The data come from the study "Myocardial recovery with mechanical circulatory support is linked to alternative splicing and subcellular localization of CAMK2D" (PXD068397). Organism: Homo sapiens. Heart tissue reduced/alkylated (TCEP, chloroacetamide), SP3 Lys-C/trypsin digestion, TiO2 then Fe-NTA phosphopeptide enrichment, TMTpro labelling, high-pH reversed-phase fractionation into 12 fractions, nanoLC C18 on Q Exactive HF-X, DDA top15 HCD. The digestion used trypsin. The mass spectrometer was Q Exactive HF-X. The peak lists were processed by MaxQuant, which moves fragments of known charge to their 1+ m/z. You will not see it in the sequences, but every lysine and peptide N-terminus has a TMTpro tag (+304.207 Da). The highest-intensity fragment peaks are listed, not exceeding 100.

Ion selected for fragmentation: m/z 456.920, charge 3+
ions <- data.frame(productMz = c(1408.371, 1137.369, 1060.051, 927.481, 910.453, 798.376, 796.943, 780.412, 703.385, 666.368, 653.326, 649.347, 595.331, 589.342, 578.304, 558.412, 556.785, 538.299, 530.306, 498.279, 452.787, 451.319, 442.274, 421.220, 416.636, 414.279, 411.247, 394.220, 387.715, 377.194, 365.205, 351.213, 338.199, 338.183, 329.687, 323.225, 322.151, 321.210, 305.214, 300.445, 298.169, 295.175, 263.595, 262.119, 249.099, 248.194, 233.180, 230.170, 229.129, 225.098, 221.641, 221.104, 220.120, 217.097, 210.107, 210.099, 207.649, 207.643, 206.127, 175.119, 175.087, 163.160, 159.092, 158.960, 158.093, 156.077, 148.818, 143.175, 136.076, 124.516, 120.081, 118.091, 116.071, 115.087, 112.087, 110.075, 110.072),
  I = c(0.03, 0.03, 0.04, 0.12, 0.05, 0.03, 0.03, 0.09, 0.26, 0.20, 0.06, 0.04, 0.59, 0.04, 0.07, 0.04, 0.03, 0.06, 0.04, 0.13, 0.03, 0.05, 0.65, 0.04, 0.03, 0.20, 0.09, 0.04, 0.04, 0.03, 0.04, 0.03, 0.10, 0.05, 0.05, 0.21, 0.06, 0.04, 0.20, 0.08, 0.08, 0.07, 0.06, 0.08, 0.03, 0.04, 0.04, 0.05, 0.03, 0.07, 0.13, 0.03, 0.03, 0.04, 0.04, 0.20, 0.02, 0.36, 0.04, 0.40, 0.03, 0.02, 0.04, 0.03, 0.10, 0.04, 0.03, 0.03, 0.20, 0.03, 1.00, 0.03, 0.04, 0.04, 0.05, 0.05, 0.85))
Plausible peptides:
1) HFNAPSHVR - 99%
Modified residues: only the fixed ones
Bond coverage: 7 of 8
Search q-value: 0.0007
Source protein: Ribosomal protein uL24-like (RPL26L1, Q9UNX3)
Protein positions: 18-26
Order not shown by the fragments: H7-V8
Peak assignments: imm(H) 110.072 | imm(R-NH3) 112.087 | imm(F) 120.081 | y1-NH3 158.093 | y1 175.119 | y3^2 206.127 | b1^2 221.641 | internal SH 225.098 | internal FN 262.119 | b2^2 295.175 | y5^2 298.169 | whole tag 305.214 | internal PSH 322.151 | b4^2 387.715 | y3-NH3 394.220 | y3 411.247 | a1 414.279 | internal PSHV 421.220 | b1 442.274 | y4 498.279 | y5-NH3 578.304 | b2 589.342 | y5 595.331 | y6-NH3 649.347 | y6 666.368 | b3 703.385 | y7 780.412 | y8-NH3 910.453 | y8 927.481